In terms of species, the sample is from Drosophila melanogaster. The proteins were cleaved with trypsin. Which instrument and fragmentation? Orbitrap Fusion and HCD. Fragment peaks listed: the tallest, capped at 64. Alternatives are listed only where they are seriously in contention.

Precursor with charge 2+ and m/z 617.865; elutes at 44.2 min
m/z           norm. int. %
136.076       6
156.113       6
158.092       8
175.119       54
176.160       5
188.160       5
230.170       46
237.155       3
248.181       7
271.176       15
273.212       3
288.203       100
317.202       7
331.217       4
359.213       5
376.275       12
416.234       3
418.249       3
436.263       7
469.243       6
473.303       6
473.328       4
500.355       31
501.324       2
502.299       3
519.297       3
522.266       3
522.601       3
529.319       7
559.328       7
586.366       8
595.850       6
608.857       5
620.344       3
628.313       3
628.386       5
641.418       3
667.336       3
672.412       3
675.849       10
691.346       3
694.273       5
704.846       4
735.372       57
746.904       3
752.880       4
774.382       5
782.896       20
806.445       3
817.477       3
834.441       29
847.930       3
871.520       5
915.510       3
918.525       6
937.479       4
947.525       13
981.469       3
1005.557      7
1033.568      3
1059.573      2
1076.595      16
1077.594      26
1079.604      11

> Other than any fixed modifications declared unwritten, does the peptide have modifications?
Yes. Reportable: a TMT 6/10/11-plex tag on the N-terminus.

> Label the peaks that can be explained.
y1 (175.119), y2 (288.203), y4 (500.355), y7 (817.477), y8 (918.525), b1 (317.202), b2 (418.249), b3 (519.297), b4 (620.344), b5 (735.372), b6 (834.441), b7 (947.525), y1-NH3 (158.092), y2-NH3 (271.176), a6 (806.445), precursor-H2O^2 (608.857), cleaved tag (230.170)

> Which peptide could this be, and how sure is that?
[TMT6plex]-STTTDVILR, 99%

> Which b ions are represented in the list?
b1, b2, b3, b4, b5, b6 and b7.